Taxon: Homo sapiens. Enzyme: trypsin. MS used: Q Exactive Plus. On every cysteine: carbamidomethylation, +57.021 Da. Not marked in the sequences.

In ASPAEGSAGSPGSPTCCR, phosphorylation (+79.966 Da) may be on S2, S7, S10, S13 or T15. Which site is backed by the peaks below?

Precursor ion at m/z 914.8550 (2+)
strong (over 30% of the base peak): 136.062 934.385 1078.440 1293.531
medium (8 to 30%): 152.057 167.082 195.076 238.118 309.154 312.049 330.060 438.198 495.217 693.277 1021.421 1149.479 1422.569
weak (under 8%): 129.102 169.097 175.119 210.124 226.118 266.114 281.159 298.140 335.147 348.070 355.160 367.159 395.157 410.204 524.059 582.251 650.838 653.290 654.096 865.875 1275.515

It is S2, and not S7, that fits y13 at 1293.531 and y14 at 1422.569. Ion evidence (y10 at 1078.440, y11 at 1149.479 and y13 at 1293.531) fits S2, not S10. y8 at 934.385, y10 at 1078.440 and y13 at 1293.531: consistent with S2, not with S13. S2 is the site: AS(+79.97)PAEGSAGSPGSPTCCR.

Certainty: confident
Assignments: 169.097: internal PA, 175.119: y1, 238.118: b3-H3PO4, 298.140: internal PAE, 309.154: b4-H3PO4, 335.147: y2, 355.160: internal PAEG, 438.198: b5-H3PO4, 495.217: b6-H3PO4, 582.251: b7-H3PO4, 653.290: b8-H3PO4, 693.277: y5, 934.385: y8, 1021.421: y9, 1078.440: y10, 1149.479: y11, 1275.515: y13-H2O, 1293.531: y13, 1422.569: y14